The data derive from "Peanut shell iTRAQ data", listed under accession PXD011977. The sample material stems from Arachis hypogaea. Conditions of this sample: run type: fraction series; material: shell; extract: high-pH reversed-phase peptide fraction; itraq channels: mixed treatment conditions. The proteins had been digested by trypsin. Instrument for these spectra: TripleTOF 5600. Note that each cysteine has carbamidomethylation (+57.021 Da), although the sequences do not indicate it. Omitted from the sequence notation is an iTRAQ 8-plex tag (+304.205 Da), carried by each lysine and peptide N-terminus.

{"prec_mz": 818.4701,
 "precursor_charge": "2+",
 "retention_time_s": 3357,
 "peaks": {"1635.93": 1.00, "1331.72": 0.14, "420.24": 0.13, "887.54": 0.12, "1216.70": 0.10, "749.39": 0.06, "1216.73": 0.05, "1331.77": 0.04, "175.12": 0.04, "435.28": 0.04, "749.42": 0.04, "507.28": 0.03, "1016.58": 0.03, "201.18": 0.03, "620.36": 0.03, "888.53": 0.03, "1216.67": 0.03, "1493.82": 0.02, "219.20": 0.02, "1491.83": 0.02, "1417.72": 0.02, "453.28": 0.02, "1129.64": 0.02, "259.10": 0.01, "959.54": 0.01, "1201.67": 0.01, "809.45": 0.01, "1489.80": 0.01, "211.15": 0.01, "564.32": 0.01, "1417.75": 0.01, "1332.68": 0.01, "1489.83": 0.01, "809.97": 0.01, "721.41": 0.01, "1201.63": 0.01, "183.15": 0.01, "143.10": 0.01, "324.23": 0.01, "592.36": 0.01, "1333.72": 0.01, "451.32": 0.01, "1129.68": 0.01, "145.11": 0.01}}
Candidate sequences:
1) DSLEPLLEFLR | near certain, 99%
Modified residues: only the fixed ones
Formula: C68[13C]7H122N17[15N]O22
Precursor mass error: +4.3 ppm
Bond coverage: 8 of 10
Measured neutral mass: 1634.926 Da
Residues whose order the peaks leave open: P5-L6, F9-L10
Assignments:
175.12: y1 +R
435.28: y3 +FL
564.32: y4 +E
887.54: y7 +PLL
1016.58: y8 +E
1129.68: y9 +L
1216.70: y10 +S
420.24: b1 +D
507.28: b2 +S
620.36: b3 +L
749.39: b4 +E
959.54: b6 +PL
1201.67: b8 +LE
592.36: a3
721.41: a4
809.97: precursor-NH3²⁺
1635.93: precursor
324.23: int(PLL)
453.28: int(LEPL)